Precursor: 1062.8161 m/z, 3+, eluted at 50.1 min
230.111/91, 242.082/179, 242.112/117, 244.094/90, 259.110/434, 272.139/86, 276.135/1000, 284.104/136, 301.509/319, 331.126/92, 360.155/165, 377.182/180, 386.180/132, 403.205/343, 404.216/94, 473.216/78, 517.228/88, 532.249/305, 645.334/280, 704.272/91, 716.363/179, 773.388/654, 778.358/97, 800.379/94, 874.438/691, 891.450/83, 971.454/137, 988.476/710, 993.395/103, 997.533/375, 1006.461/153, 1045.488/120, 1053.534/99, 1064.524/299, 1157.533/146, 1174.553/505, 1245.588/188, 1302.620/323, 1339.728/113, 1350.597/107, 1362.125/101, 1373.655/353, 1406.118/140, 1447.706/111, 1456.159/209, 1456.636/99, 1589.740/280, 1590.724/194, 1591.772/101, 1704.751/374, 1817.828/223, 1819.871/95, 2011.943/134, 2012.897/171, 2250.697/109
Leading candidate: FQTSANESFYH(+57.02)IDSEAGAWNTGAIENNR
Confidence in the match: toss-up, 45%
Could also be: FQTSANESFYH(+57.02)IDSEAGAWNTGALENNR - toss-up, 45%
Observed mass: 3185.426 Da
Fragment ions (best match): 230.111 is int. QT, 244.094 is int. NE, 259.110 is b2-NH3, 272.139 is y2-NH3, 276.135 is b2, 331.126 is int. NES, 360.155 is b3-NH3, 377.182 is b3, 386.180 is y3-NH3, 403.205 is y3, 473.216 is int. AWNT, 532.249 is y4, 645.334 is y5, 716.363 is y6, 773.388 is y7, 874.438 is y8, 971.454 is y9-NH3, 988.476 is y9, 1006.461 is y18^2+, 1157.533 is y10-NH3, 1174.553 is y10, 1245.588 is y11, 1302.620 is y12, 1362.125 is y24^2+, 1373.655 is y13, 1456.159 is y26^2+, 1589.740 is y15, 1704.751 is y16, 1817.828 is y17, 2011.943 is y18, 2012.897 is b18

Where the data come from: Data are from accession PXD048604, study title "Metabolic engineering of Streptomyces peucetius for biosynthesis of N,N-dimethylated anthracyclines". Sample from Streptomyces peucetius subsp. caesius. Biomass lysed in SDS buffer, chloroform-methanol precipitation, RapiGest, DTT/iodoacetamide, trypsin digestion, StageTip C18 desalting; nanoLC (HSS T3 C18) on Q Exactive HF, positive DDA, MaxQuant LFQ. Protein digestion was performed with trypsin. For these measurements the instrument was Q Exactive HF and fragmentation was done by HCD.